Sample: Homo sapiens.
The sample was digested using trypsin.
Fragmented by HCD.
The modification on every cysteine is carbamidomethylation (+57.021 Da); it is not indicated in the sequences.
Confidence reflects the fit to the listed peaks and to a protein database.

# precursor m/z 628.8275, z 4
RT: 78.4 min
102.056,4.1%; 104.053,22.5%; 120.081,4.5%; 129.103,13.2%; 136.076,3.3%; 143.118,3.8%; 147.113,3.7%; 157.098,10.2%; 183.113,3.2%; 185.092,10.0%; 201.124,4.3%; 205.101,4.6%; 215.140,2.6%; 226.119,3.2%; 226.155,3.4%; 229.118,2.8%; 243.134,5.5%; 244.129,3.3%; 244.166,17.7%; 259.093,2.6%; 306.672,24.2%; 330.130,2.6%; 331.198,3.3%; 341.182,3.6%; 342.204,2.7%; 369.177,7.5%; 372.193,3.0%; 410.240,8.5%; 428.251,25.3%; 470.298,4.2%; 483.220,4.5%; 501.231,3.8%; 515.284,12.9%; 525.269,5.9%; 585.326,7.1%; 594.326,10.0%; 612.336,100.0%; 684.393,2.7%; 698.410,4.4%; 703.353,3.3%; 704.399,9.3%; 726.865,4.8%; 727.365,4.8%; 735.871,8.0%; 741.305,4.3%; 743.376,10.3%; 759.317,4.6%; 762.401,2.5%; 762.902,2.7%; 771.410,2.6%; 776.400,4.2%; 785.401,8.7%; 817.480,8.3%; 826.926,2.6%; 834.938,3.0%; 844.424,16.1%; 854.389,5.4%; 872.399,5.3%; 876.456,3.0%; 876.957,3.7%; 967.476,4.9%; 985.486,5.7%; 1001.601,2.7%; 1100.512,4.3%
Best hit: ENKEEELIDKLEVVTMPSPSPK
Confidence: very high, 99%
Other contenders: nothing close
Modifications: none
Molecular formula: C109H182N26O39S
Monoisotopic mass: 2511.2778 Da
Precursor mass error: +1.2 ppm
Intensity explained: 85%
Bonds covered: 15 of 21
Source protein: Methionyl-tRNA formyltransferase, mitochondrial (MTFMT, Q96DP5)
Location: 71-92
Species: Homo sapiens
Ion assignments:
m/z 102.056: a1
m/z 104.053: M immonium
m/z 129.103: y1-H2O
m/z 147.113: y1
m/z 157.098: y3-H2O^2+
m/z 183.113: int. VT-H2O
m/z 185.092: int. PS
m/z 201.124: int. VT
m/z 215.140: int. EL-CO
m/z 226.155: y2-H2O
m/z 229.118: int. ID
m/z 243.134: int. EL
m/z 244.129: int. DK
m/z 244.166: y2
m/z 259.093: int. EE
m/z 306.672: y6^2+
m/z 331.198: y3
m/z 342.204: int. LID
m/z 369.177: int. PSPS
m/z 410.240: y4-H2O
m/z 428.251: y4
m/z 470.298: int. LIDK
m/z 483.220: b4-H2O
m/z 501.231: b4
m/z 515.284: y5
m/z 585.326: y16^3+
m/z 594.326: y6-H2O
m/z 612.336: y6
m/z 726.865: b12-H2O^2+
m/z 727.365: b12-H2O^2+ 13C
m/z 735.871: b12^2+
m/z 741.305: b6-H2O
m/z 743.376: y7
m/z 759.317: b6
m/z 776.400: b13-H2O^2+
m/z 785.401: b13^2+
m/z 834.938: b14^2+
m/z 844.424: y8
m/z 854.389: b7-H2O
m/z 872.399: b7
m/z 876.456: b15-H2O^2+
m/z 876.957: b15-NH3^2+
m/z 967.476: b8-H2O
m/z 985.486: b8
m/z 1100.512: b9